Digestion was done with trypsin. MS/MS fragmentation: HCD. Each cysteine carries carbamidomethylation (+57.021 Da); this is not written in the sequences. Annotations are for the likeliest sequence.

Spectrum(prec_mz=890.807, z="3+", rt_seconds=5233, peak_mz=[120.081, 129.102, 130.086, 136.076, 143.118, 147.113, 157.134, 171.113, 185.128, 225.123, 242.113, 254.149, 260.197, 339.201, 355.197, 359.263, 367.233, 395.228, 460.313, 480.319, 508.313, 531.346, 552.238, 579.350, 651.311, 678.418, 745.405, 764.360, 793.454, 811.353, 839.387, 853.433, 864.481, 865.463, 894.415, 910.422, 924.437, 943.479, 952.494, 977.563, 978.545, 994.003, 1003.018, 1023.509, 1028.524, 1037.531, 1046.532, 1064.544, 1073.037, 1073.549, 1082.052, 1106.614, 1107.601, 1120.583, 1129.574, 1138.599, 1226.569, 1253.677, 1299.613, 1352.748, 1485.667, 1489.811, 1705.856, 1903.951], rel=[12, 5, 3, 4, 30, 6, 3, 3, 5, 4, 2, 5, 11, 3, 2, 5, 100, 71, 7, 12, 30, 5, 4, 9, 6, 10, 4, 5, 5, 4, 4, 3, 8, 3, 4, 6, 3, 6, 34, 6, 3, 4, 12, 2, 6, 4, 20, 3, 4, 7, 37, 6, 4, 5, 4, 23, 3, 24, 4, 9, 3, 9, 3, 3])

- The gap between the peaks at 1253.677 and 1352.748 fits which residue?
  Gap of 99.071 observed, consistent with residue mass 99.068 for valine (V).

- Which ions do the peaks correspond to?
  120.081  immonium F
129.102  y1-H2O+
130.086  y1-NH3+
143.118  int LG-CO
147.113  y1+
157.134  int IA-CO
171.113  int LG
185.128  int IA
225.123  b2+
254.149  a3+
260.197  y2+
359.263  y3+
367.233  a4+
395.228  b4+
460.313  y4+
480.319  a5+
508.313  b5+
531.346  y5+
552.238  int PTSEH
579.350  b6+
651.311  int PTSEHV
678.418  y6+
745.405  y13++
864.481  b9+
943.479  y17-H2O++
952.494  y17++
977.563  y9+
994.003  y18-H2O++
1003.018  y18++
1037.531  y19-H2O++
1046.532  y19++
1073.037  y20-H2O++
1082.052  y20++
1106.614  y10+
1138.599  y21++
1253.677  y11+
1352.748  y12+
1489.811  y13+

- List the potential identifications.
  (-17.03)-QLGIIASTPTSEHVFELADFATVLK
Conf.: 99%

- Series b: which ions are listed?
  b2, b4, b5, b6 and b9.

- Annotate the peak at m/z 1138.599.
  That peak, m/z 1138.599, is y21++: the last 21 residues (IASTPTSEHVFELADFATVLK), charge 2+.

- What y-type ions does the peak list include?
  y1, y2, y3, y4, y5, y6, y9, y10, y11, y12, y13, y17, y18, y19, y20 and y21.